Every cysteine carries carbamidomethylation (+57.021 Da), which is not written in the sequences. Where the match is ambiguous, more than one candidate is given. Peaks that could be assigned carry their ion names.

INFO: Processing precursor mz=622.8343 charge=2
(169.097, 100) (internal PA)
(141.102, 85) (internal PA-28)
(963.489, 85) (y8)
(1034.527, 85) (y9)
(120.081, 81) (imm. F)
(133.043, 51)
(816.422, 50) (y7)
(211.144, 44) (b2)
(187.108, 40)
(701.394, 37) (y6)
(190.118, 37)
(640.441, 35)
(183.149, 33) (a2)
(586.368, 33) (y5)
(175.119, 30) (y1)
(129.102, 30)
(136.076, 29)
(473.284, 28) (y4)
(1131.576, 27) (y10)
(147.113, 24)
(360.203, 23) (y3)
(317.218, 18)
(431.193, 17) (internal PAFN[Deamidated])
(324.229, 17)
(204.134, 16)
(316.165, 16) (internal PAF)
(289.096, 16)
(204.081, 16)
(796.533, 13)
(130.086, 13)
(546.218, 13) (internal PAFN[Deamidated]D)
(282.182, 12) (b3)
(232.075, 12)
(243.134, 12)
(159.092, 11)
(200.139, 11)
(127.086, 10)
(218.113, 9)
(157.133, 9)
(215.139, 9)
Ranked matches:
* IPAFN[Deamidated]DIIGQR - high
Mods: deamidation on N5 | Elemental formula: C56H89N15O17 | Mass error: -1.6 ppm | Matched intensity: 65% | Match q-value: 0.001 | Protein: Meprin A subunit (MEP1A, A0A8V0XT72) | Protein positions: 239-249 | Species: Gallus gallus

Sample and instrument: enzyme=trypsin. Mass spectrometer Q Exactive HF, fragmentation HCD.